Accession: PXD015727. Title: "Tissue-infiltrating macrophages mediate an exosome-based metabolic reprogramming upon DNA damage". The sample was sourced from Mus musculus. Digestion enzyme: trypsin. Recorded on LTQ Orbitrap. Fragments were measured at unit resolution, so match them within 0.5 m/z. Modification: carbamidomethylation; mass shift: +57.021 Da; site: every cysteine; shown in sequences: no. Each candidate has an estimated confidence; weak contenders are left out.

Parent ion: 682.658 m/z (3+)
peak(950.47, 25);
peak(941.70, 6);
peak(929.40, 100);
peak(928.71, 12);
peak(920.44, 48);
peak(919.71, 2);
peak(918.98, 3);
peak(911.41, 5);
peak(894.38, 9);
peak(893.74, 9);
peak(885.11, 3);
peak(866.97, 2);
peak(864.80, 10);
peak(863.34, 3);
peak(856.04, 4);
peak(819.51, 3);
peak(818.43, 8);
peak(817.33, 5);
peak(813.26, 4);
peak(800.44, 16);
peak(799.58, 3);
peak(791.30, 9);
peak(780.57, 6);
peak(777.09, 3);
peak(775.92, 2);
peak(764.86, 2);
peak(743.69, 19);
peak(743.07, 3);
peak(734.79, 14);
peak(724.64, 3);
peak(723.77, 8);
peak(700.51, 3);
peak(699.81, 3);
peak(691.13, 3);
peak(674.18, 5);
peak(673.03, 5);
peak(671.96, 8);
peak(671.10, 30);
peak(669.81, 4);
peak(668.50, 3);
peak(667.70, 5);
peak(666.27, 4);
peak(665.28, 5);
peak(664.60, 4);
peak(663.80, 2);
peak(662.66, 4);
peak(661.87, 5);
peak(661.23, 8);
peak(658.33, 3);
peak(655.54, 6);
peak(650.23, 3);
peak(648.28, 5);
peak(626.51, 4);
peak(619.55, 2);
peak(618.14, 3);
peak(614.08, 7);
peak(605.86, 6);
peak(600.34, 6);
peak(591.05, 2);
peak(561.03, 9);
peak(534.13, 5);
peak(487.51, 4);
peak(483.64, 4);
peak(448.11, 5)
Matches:
1. EGVYEGACLSDETHIPIR 0.90
Mods: only the fixed ones; Chemical formula: C87H136N24O31S; Theoretical neutral mass: 2044.9524 Da; Matched intensity: 8%; Bond coverage: 2 of 17; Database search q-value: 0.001; Protein's organism: Mus musculus; Observed mass: 2044.952 Da; Order not shown by the fragments: E1-E5, G6-A7, C8-R18
Ions assigned:
| m/z | ion |
|---|---|
| 671.10 | y11^2 |
| 734.79 | y13^2 |